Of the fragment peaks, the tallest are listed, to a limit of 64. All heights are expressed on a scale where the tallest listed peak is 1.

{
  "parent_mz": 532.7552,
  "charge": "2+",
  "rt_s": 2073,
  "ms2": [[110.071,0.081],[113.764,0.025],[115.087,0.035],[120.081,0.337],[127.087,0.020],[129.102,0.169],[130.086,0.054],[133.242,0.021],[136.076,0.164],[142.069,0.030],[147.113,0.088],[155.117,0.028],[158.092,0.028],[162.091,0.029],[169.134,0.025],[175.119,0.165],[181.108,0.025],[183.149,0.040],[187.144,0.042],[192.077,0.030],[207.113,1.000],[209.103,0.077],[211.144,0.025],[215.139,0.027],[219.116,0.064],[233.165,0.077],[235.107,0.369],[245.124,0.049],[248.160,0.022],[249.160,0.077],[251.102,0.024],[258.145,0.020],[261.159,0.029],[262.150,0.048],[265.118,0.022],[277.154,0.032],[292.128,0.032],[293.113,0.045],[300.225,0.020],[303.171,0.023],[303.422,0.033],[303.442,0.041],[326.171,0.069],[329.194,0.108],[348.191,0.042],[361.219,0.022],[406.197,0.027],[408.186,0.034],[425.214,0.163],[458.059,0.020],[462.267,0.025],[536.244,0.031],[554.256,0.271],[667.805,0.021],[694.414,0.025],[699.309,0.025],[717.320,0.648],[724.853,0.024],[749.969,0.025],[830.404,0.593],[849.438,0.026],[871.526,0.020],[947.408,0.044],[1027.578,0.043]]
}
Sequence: SFLYEYSR (prob. 99%)
Mods: none
Monoisotopic mass: 1063.4975 Da
Precursor error: -1.5 ppm
Intensity explained: 73%
From protein: Albumin (ALB, P02769)
Location: 352-359
Cleavage: one end was not made by the enzyme
Marked peaks: {"y1": 175.119, "y2": 262.150, "y3": 425.214, "y4": 554.256, "y5": 717.320, "y6": 830.404, "b2": 235.107, "b3": 348.191, "y1-NH3": 158.092, "y2-NH3": 245.124, "y3-NH3": 408.186, "y4-H2O": 536.244, "y5-H2O": 699.309, "a2": 207.113, "int FL-CO": 233.165, "int LY-CO": 249.160, "int YS": 251.102, "int FL": 261.159, "int YE-CO": 265.118, "int LY": 277.154, "int YE": 293.113, "int LYE": 406.197, "F immonium": 120.081, "Y immonium": 136.076}

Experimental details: Species listed for the study: Homo sapiens and Mycobacterium tuberculosis H37Rv. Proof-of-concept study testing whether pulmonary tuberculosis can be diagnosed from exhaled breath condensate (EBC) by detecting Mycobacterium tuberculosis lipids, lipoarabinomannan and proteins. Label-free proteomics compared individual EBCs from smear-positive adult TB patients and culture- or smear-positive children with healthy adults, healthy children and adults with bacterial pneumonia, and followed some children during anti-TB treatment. Sample conditions: material: exhaled breath condensate; extract: total protein, trypsin digest. Digestion of the proteins employed trypsin. The measurements were made on Q Exactive HF-X.